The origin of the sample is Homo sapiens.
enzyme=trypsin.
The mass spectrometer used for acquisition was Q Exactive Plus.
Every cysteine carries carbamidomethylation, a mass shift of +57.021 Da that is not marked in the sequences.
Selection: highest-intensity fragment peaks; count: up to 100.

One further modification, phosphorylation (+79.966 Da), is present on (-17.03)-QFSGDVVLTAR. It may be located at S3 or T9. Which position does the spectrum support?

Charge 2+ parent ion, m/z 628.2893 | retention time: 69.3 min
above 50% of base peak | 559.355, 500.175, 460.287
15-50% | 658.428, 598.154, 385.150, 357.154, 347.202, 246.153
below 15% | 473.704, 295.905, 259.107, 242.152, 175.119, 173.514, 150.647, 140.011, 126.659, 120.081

For y4 at 460.287, y5 at 559.355 and y6 at 658.428, S3 gives a match and placement on T9 gives none. Localized to S3: (-17.03)-QFS(+79.97)GDVVLTAR.

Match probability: 0.99
Peak labels: [(120.081, "imm(F)"), (175.119, "y1"), (246.153, "y2"), (259.107, "b2"), (347.202, "y3"), (385.150, "b4-H3PO4"), (460.287, "y4"), (500.175, "b5-H3PO4"), (559.355, "y5"), (598.154, "b5"), (658.428, "y6")]